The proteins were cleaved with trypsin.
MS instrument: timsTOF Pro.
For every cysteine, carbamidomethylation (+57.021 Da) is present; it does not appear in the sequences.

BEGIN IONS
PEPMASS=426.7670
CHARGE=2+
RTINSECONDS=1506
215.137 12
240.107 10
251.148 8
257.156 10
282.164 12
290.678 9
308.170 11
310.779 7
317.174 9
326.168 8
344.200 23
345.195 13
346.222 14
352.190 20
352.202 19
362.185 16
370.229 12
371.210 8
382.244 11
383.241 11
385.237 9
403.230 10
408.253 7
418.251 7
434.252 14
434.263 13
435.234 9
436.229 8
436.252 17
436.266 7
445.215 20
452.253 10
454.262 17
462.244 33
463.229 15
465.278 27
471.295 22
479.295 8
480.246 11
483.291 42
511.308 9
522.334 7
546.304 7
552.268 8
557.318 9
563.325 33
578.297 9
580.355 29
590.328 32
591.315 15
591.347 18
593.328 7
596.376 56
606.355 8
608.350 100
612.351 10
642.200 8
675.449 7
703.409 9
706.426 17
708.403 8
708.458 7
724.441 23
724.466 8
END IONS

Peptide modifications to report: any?
No, nothing to report.

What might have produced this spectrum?
#1 KQLTHLL: firm, 98%

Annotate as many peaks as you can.
mz,ion
382.24,y3
418.25,p-NH3++
454.26,b4-NH3
465.28,y4-H2O
471.30,b4
483.29,y4
580.36,a5
596.38,y5
608.35,b5
706.43,y6-H2O
724.44,y6

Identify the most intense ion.
m/z 608.350 corresponds to b5, i.e. the first 5 residues (KQLTH), charge 1+.

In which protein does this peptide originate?
Large ribosomal subunit protein uL13 (rplM, A0A0H3C7X8), residues 121 to 127.